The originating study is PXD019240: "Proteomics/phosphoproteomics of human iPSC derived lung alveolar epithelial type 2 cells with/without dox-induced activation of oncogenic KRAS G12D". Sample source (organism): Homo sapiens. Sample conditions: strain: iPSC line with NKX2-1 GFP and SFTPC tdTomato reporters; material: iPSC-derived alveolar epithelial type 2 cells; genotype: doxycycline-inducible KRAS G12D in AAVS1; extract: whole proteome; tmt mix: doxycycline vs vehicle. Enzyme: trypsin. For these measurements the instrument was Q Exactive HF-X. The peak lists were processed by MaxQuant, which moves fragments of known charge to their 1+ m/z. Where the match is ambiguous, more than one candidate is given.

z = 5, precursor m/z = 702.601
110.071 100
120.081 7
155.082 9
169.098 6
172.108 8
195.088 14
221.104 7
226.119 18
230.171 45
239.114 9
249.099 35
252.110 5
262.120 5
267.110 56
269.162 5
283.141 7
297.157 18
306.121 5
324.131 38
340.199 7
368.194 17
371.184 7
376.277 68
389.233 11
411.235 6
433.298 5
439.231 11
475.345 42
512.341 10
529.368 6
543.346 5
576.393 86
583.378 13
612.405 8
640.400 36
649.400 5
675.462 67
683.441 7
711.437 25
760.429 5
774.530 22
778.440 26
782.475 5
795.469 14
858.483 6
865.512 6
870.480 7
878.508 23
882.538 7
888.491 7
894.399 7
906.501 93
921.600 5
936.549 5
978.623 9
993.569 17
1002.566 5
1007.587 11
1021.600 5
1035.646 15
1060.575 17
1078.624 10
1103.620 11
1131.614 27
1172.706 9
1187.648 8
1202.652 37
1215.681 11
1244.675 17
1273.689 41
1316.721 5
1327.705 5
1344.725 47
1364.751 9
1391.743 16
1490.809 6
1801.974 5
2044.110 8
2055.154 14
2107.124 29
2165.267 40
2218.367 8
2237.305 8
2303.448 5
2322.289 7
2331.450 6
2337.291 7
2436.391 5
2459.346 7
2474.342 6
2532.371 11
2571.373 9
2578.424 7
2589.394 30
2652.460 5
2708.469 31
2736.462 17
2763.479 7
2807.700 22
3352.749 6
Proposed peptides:
1. [+42.0106]-SHGPK[+229.1629]QPGAAAAPAGGK[+229.1629]APGQHGGFVVTVK[+229.1629] (almost certain)
PTMs: acetylation on the N-terminus, a TMT 6/10/11-plex tag on K5, a TMT 6/10/11-plex tag on K17 and a TMT 6/10/11-plex tag on K30
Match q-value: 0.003
Fragment ions:
  110.071 imm H
  120.081 imm F
  155.082 internal-GP
  169.098 internal-AP
  195.088 internal-HG
  226.119 internal-QP
  230.171 cleaved tag
  239.114 a2
  249.099 b2-H2O
  252.110 internal-HGG
  262.120 internal-GGF
  267.110 b2
  283.141 internal-QPG
  297.157 internal-PGAA
  306.121 b3-H2O
  324.131 b3
  368.194 internal-PGAAA
  376.277 y1
  439.231 internal-PGAAAA
  475.345 y2
  512.341 internal-GPK[+229.1629]
  543.346 internal-AGGK[+229.1629]
  576.393 y3
  583.378 internal-PK[+229.1629]Q
  640.400 internal-GPK[+229.1629]Q
  649.400 internal-HGPK[+229.1629]
  675.462 y4
  711.437 internal-PAGGK[+229.1629]A
  760.429 b5-H2O
  774.530 y5
  778.440 b5
  878.508 a6
  888.491 b6-H2O
  906.501 b6
  921.600 y6
  978.623 y7
  1035.646 y8
  1060.575 b8
  1103.620 a9
  1131.614 b9
  1172.706 y9
  1202.652 b10
  1273.689 b11
  1327.705 b12-NH3
  1344.725 b12
  2055.154 b18
  2165.267 y18
  2337.291 b21
  2474.342 b22
  2571.373 b24-NH3